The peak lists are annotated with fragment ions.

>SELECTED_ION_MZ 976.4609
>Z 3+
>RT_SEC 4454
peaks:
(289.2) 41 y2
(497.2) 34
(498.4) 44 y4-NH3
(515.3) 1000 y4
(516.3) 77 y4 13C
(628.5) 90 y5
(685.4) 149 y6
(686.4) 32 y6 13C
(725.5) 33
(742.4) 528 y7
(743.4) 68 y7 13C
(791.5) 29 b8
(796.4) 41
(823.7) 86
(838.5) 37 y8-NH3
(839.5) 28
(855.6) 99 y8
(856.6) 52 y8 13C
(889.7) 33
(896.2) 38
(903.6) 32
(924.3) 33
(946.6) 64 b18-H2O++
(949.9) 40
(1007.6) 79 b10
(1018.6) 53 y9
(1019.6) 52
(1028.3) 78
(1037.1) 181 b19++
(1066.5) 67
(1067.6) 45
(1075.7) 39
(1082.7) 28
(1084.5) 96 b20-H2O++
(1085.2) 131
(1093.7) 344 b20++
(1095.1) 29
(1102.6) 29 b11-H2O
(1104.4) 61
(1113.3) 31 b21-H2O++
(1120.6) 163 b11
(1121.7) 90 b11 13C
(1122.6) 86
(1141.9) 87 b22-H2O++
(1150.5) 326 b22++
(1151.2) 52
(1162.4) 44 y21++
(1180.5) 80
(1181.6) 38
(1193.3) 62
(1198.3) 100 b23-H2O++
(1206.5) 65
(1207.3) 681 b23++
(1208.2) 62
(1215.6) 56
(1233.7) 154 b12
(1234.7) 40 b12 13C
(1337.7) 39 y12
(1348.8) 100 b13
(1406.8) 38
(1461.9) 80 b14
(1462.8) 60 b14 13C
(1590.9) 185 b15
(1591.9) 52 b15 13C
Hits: {"TPFTASGESEILDLEGDM[Oxidation]YLGGLPENR": 0.99}
Chemical formula: C126H195N31O47S
Monoisotopic mass: 2926.3542 Da
Mass error: +2.3 ppm
Intensity explained: 78%
Bonds covered: 15 of 26
Neutral mass: 2926.361 Da

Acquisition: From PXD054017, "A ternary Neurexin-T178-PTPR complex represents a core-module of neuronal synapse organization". The study's record names Mus musculus and Rattus norvegicus. Sample details: material: brain membrane fraction; treatment: affinity purification with anti-NRX1-3; method: Orbitrap Elite, CID top10. The enzyme used for digestion was trypsin. Fragmentation type: CID. Fragment m/z values are accurate only to about 0.5.